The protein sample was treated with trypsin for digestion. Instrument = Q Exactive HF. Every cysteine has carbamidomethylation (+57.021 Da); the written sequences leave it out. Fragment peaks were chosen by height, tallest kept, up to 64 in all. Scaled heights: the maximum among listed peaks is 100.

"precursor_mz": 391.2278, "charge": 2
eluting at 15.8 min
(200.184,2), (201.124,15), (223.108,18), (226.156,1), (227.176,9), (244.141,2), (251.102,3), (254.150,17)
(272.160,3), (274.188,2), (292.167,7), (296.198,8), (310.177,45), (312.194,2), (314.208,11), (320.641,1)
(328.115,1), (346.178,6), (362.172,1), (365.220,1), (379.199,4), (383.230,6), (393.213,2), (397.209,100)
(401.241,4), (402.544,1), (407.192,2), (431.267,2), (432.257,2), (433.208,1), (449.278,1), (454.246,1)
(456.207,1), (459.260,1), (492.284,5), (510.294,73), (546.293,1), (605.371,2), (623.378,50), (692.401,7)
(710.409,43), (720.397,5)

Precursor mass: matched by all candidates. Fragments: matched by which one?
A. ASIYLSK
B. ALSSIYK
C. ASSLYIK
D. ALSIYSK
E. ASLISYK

Option E: ASLISYK. Matched b and y ion counts: 5 for A, 4 for B, 3 for C, 4 for D and 7 for E.

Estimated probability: 99%
Interpreted peaks: [(310.177, "y2"), (397.209, "y3"), (510.294, "y4"), (623.378, "y5"), (312.194, "y5²⁺"), (710.409, "y6"), (272.160, "b3"), (292.167, "y2-H2O"), (379.199, "y3-H2O"), (492.284, "y4-H2O"), (605.371, "y5-H2O"), (692.401, "y6-H2O"), (254.150, "b3-H2O"), (201.124, "int. SL"), (223.108, "int. SY-CO"), (227.176, "int. LI"), (251.102, "int. SY"), (296.198, "int. SLI-H2O"), (314.208, "int. SLI"), (401.241, "int. SLIS")]